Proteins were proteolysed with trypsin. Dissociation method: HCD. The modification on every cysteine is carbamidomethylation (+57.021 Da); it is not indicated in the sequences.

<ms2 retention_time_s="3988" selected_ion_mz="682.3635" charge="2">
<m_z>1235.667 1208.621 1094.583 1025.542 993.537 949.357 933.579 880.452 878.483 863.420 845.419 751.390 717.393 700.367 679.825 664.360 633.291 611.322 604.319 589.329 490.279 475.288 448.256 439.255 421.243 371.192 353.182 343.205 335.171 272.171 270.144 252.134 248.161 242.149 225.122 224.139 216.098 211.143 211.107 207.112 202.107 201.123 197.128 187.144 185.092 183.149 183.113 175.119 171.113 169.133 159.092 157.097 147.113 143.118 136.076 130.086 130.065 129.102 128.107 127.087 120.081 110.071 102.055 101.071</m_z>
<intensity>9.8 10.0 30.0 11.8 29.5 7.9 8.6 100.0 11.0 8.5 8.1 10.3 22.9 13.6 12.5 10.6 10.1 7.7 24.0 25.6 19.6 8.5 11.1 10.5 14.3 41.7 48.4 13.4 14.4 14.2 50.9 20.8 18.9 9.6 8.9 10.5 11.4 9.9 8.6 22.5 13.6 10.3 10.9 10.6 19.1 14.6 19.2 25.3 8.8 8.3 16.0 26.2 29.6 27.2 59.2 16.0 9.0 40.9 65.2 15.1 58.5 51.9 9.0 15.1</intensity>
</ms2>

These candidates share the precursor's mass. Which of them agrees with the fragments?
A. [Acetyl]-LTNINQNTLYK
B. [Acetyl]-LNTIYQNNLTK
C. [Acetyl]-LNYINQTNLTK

B
Matched b and y fragment ions: 5 for A, 11 for B and 6 for C.

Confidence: 0.90
Peak assignments: 101.071 imm Q; 128.107 a1; 129.102 y1-H2O; 130.086 y1-NH3; 136.076 imm Y; 147.113 y1; 216.098 int NT; 242.149 a2; 248.161 y2; 252.134 b2-H2O; 270.144 b2; 353.182 b3-H2O; 371.192 b3; 475.288 y4; 589.329 y5; 700.367 y6-NH3; 717.393 y6; 863.420 y7-NH3; 880.452 y7; 993.537 y8; 1094.583 y9; 1208.621 y10